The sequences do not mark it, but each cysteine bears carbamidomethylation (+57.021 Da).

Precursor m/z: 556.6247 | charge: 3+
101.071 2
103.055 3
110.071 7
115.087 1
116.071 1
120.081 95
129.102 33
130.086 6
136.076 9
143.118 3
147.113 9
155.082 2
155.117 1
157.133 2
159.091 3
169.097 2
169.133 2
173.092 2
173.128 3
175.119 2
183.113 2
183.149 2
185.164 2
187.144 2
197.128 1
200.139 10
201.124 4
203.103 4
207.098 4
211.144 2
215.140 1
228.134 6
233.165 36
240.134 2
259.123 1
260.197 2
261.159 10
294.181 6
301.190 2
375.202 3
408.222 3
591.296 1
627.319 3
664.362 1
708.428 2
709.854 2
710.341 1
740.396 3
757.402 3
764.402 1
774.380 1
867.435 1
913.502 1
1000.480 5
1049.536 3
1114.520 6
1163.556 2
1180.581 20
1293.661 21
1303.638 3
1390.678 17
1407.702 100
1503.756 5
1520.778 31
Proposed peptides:
* FLNLMERLNENFK (confident)
Elemental formula: C75H118N20O21S | Monoisotopic mass: 1666.8501 Da | Matched intensity: 79% | Cleavages seen: 9 of 12 | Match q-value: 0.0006 | Neutral mass: 1666.852 Da | Order not shown by the fragments: E6-R7, L8-E10
Labelled peaks: imm F at 120.081; y1-H2O at 129.102; y1-NH3 at 130.086; y1 at 147.113; LN-CO internal at 200.139; LN internal at 228.134; a2 at 233.165; b2 at 261.159; y2 at 294.181; b3 at 375.202; y3 at 408.222; y6 at 764.402; y8 at 1049.536; y9-NH3 at 1163.556; y9 at 1180.581; y10 at 1293.661; y11-NH3 at 1390.678; y11 at 1407.702; b12-H2O at 1503.756; y12 at 1520.778

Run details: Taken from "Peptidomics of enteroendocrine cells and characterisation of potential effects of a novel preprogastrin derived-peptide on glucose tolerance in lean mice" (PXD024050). organism=Mus musculus. The peptides result from digestion with trypsin. MS used: Q Exactive.